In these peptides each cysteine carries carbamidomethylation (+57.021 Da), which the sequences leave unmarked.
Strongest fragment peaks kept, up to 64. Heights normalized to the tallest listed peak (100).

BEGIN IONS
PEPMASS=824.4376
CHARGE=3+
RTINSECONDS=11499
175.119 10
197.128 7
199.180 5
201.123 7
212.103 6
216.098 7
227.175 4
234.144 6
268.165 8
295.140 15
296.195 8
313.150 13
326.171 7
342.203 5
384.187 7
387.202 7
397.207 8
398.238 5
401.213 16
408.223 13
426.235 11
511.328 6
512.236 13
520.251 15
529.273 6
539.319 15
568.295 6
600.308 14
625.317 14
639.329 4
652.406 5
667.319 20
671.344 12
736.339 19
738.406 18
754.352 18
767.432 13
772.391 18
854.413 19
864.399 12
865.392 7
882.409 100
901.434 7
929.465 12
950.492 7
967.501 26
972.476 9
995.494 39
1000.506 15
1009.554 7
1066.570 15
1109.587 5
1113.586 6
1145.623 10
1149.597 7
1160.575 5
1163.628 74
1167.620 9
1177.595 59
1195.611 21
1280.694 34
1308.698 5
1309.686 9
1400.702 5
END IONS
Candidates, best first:
1) RFSEFSQILSLPGGTILLDYSK 90%
Mods: none
Theoretical neutral mass: 2470.3108 Da
Mass error: -8.0 ppm
Matched intensity: 72%
Cleavages seen: 14 of 21
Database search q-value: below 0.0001
Stretches of unproven order: R1-E4, L9-S10, G14-I16, S21-K22
Peak identities: internal-IL-CO (199.180) | internal-LS (201.123) | internal-PGG (212.103) | internal-SQ (216.098) | internal-IL (227.175) | y2 (234.144) | internal-LPG (268.165) | internal-PGGT (313.150) | internal-LLD (342.203) | y3 (397.207) | internal-PGGTI (426.235) | y4 (512.236) | b4 (520.251) | internal-PGGTIL (539.319) | y5 (625.317) | a5 (639.329) | b5 (667.319) | b6-H2O (736.339) | y6 (738.406) | b6 (754.352) | a7 (854.413) | b7-H2O (864.399) | b7-NH3 (865.392) | b7 (882.409) | a8 (967.501) | b8 (995.494) | y9 (1009.554) | y10 (1066.570) | y11-H2O (1145.623) | y21-NH3++ (1149.597) | y11 (1163.628) | a10 (1167.620) | b10-H2O (1177.595) | b10 (1195.611) | a11 (1280.694) | b11 (1308.698)

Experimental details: The sample derives from Schistosoma mansoni. Recorded for this sample: material: male posterior third (back end); time: adult, 45 days after mouse infection; sex: male. The digest was prepared with trypsin.